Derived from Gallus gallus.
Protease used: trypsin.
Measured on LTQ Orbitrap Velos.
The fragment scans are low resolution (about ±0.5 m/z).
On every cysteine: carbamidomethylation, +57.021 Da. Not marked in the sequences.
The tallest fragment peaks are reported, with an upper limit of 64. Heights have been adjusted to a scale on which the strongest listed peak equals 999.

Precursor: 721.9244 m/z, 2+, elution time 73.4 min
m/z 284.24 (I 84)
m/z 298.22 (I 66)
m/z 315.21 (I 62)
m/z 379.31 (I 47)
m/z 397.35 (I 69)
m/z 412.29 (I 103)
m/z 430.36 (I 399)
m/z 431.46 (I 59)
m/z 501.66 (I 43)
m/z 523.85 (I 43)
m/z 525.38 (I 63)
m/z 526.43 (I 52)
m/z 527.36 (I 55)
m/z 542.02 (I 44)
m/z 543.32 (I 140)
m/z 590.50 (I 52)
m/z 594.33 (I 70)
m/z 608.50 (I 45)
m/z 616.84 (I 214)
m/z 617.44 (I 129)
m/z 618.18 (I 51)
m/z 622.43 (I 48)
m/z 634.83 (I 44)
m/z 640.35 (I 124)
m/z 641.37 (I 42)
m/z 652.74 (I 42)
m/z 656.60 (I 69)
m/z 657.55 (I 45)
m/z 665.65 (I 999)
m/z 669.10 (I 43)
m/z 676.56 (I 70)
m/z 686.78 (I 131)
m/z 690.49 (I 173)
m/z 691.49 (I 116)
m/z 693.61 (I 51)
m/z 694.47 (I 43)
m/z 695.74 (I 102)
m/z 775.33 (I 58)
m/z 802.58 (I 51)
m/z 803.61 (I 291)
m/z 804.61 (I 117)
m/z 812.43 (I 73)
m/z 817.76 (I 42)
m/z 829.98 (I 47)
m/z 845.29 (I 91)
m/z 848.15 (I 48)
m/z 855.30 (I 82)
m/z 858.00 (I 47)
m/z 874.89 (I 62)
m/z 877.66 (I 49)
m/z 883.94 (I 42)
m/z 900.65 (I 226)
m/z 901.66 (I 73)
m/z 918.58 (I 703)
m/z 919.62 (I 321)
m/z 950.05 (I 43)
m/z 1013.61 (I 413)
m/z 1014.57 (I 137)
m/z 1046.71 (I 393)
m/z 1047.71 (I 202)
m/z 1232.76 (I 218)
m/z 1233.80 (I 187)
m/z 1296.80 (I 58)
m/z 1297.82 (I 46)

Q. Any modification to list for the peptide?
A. Nope.

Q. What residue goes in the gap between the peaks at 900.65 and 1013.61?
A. The two peaks differ by 112.96; this matches leucine or isoleucine (L/I), residue mass 113.08.

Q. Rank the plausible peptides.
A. LPWKDLFLPSVK (prob. 0.99)

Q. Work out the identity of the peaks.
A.
y3-H2O+: 315.21
b3-H2O+: 379.31
b3+: 397.35
y4-H2O+: 412.29
y4+: 430.36
y4+ isotope: 431.46
y9++: 523.85
y5+: 543.32
y10++: 616.84
b5-H2O+: 622.43
b5+: 640.35
b5+ isotope: 641.37
y11++: 665.65
y6+: 690.49
y7+: 803.61
y7+ isotope: 804.61
b7+: 900.65
y8+: 918.58
y8+ isotope: 919.62
b8+: 1013.61
b8+ isotope: 1014.57
y9+: 1046.71
y9+ isotope: 1047.71
y10+: 1232.76
y10+ isotope: 1233.80
b11+: 1296.80
b11+ isotope: 1297.82

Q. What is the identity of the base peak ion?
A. m/z 665.65 represents y11++, namely the last 11 residues (PWKDLFLPSVK), charge 2+.

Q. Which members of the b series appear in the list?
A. b3, b5, b7, b8 and b11.